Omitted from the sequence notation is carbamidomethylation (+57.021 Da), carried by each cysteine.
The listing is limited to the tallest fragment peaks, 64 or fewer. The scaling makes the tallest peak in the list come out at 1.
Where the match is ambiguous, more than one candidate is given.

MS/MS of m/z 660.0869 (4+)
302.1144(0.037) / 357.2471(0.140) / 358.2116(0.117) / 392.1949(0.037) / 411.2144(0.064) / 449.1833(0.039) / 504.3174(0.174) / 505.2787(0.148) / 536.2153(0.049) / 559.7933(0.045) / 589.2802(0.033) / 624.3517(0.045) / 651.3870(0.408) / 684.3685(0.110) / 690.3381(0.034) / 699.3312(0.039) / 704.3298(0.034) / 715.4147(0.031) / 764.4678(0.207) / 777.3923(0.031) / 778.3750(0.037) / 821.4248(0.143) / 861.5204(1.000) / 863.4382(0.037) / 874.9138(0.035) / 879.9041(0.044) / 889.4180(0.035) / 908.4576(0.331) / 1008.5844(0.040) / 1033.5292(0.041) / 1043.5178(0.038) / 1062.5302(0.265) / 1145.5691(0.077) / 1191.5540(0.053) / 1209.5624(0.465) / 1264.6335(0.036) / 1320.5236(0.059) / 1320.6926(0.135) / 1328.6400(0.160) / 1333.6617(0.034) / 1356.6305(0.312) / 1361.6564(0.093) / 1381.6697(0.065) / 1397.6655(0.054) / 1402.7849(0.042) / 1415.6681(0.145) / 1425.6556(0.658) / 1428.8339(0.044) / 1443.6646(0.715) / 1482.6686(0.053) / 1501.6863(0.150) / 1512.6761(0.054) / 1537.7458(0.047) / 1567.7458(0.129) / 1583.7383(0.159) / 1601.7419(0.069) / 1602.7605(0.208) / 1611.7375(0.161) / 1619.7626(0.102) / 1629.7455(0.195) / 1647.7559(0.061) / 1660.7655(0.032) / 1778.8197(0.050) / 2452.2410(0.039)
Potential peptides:
1) SIRPETHSP(+15.99)GMFSWFPIFFPIK [0.55]
2) SIRPETHSPGM(+15.99)FSWFPIFFPIK [0.45]
The site of the modification is ambiguous.
Species: Mus musculus
Neutral mass: 2636.318 Da
Fragment matches, taking the likeliest candidate:
| m/z | ion |
|---|---|
| 302.1144 | internal P(+15.99)GM |
| 357.2471 | y3 |
| 358.2116 | internal FPI |
| 392.1949 | internal FFP |
| 411.2144 | b7^2+ |
| 449.1833 | internal P(+15.99)GMF |
| 504.3174 | y4 |
| 505.2787 | internal FPIF |
| 536.2153 | internal P(+15.99)GMFS |
| 651.3870 | y5 |
| 684.3685 | b6 |
| 715.4147 | internal PIFFPI |
| 764.4678 | y6 |
| 821.4248 | b7 |
| 861.5204 | y7 |
| 879.9041 | b15-H2O^2+ |
| 908.4576 | b8 |
| 1008.5844 | y8 |
| 1191.5540 | b11-H2O |
| 1209.5624 | b11 |
| 1328.6400 | a12 |
| 1356.6305 | b12 |
| 1415.6681 | a13 |
| 1425.6556 | b13-H2O |
| 1443.6646 | b13 |
| 1601.7419 | a14 |
| 1611.7375 | b14-H2O |
| 1629.7455 | b14 |

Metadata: Material from Mus musculus was analysed. Recorded for this sample: treatment: proximity-dependent biotinylation of Lima1 interactors; extract: anti-biotin antibody enrichment of biotinylated peptides. Digestion of the proteins employed trypsin. These spectra were measured on timsTOF Pro. Fragments with a clear isotope pattern were recalculated as singly charged ions.